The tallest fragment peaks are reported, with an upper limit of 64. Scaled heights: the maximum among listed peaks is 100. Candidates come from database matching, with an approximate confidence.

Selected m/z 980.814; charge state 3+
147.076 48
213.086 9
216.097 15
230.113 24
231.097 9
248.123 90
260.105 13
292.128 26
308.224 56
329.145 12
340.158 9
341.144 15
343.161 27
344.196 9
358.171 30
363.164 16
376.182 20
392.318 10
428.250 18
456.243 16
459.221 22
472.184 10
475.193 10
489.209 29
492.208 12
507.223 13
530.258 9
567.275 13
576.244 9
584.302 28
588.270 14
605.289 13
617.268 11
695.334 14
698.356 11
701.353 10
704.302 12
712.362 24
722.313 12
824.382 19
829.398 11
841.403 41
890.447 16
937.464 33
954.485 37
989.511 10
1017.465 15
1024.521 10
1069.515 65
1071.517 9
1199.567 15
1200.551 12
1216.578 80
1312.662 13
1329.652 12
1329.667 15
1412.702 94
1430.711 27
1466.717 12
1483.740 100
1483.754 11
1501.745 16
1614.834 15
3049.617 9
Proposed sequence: LDNLQQEIDFLTALYQAELSQMQTQ (0.99)
Modifications: none
Protein: Keratin, type II cytoskeletal 1 (KRT1, P04264)
Location: 305-329
Organism: Homo sapiens
Order not shown by the fragments: L1-N3, Y15-L19, S20-Q21
Fragment assignments: 147.076 (y1) | 216.097 (int. SQ) | 230.113 (y2-18) | 231.097 (y2-17) | 248.123 (y2) | 260.105 (int. QM) | 292.128 (int. YQ) | 329.145 (int. QAE) | 343.161 (b3) | 358.171 (y3-18) | 363.164 (int. YQA) | 376.182 (y3) | 428.250 (a4) | 456.243 (b4) | 475.193 (int. SQMQ) | 489.209 (y4-18) | 492.208 (int. YQAE) | 507.223 (y4) | 567.275 (b5-17) | 584.302 (b5) | 617.268 (y5-18) | 695.334 (b6-17) | 704.302 (y6-18) | 712.362 (b6) | 722.313 (y6) | 824.382 (b7-17) | 841.403 (b7) | 937.464 (b8-17) | 954.485 (b8) | 1017.465 (y9-18) | 1069.515 (b9) | 1216.578 (b10) | 1329.667 (b11) | 1412.702 (b12-18) | 1430.711 (b12) | 1483.740 (b13-18) | 1501.745 (b13) | 1614.834 (b14)

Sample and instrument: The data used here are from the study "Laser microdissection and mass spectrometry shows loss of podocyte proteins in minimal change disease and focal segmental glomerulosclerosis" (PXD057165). This one is from Homo sapiens. Digestion protease: trypsin. Measured on Q Exactive.